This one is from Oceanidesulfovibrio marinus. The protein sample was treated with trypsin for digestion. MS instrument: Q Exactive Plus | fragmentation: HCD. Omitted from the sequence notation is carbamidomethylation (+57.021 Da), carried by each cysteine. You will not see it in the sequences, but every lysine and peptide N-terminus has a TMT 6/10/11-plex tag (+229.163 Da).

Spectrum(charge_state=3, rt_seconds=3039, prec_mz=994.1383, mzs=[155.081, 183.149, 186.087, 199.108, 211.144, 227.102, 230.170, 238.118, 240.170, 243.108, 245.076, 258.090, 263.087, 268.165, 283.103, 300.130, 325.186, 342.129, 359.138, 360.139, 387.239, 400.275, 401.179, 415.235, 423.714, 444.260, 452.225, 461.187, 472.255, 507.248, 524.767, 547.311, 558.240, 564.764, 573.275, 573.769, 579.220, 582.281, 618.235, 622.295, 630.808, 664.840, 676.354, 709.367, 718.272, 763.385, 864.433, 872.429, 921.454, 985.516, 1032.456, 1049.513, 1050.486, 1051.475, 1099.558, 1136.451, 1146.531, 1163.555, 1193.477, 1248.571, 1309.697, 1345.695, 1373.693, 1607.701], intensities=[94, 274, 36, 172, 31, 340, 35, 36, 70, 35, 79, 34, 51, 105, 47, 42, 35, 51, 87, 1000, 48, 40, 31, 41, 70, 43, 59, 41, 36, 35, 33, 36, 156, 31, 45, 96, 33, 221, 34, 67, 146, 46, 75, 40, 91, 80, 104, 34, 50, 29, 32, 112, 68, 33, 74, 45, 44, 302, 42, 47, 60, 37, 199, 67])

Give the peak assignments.
263.087 y2 +ED, 360.139 y3 +P, 461.187 y4 +T, 558.240 y5 +P, 718.272 y6 +C, 1136.451 y10, 1193.477 y11 +G, 1607.701 y15, 400.275 b2 +AV, 547.311 b3 +M[+15.9949], 676.354 b4 +E, 763.385 b5 +S, 864.433 b6 +T, 921.454 b7 +G, 1049.513 b8 +Q, 1163.555 b9 +N, 1373.693 b11 +PI, 245.076 y2-18, 342.129 y3-18, 985.516 b8-64, 1099.558 b9-64, 1146.531 b9-17, 1309.697 b11-64, 1345.695 a11, 155.081 internal PG, 183.149 internal PI-28, 186.087 internal GQ, 199.108 internal PT, 211.144 internal PI, 227.102 internal PE, 243.108 internal QN, 258.090 internal CP, 268.165 internal IPG, 300.130 internal GQN, 325.186 internal NPI, 359.138 internal CPT, 401.179 internal TGQN, 415.235 internal PGIF, 472.255 internal PGIFG, 579.220 internal PGTYC, 230.170 intact tag

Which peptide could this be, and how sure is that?
#1 AVM[+15.9949]ESTGQNPIPGIFGPGTYCPTPED: 0.99

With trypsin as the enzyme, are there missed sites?
It has none.

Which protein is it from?
ATP-dependent 6-phosphofructokinase (DQK91_12980, A0A6P1ZFX2), residues 425 to 450.